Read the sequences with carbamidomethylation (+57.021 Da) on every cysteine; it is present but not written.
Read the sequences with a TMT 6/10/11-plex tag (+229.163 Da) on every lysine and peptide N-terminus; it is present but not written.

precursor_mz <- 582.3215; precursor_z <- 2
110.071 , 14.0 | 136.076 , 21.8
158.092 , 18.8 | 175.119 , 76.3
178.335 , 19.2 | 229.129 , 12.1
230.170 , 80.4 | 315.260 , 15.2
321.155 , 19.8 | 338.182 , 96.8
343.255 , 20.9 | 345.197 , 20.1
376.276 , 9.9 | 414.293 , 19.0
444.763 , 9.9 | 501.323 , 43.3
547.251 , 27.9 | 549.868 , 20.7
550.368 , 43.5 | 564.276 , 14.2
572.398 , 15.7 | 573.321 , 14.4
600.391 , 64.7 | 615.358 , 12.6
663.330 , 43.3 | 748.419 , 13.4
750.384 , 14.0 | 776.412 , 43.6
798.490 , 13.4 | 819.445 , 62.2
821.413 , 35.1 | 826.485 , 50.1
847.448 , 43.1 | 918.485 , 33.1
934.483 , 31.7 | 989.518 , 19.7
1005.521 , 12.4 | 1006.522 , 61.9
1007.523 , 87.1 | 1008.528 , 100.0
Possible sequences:
1. DGFGGLAAAR (99%)
Modified residues: only the fixed ones | Calculated mass: 1162.6298 Da | Bonds covered: 7 of 9 | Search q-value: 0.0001 | Source protein: Far upstream element-binding protein 3 (FUBP3, Q96I24) | Position in protein: 328-337 | Order not shown by the fragments: G2-F3
Annotated peaks: 230.170 -> whole tag; 175.119 -> y1; 819.445 -> y9; 776.412 -> b6; 663.330 -> b5; 847.448 -> b7; 918.485 -> b8; 345.197 -> b1; 989.518 -> b9; 158.092 -> y1-NH3; 573.321 -> parent-H2O 2+; 748.419 -> a6; 615.358 -> y7; 229.129 -> y2-NH3
Probable second peptide in the scan: LASVPEYR, charge 2, m/z 582.33; its peaks: 338.182 -> y2; 414.293 -> b2; 501.323 -> b3; 564.276 -> y4; 600.391 -> b4; 821.413 -> y7; 826.485 -> b6

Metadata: The sample was taken from Homo sapiens. The protease used was trypsin. Run on Orbitrap Fusion Lumos, fragmented with HCD.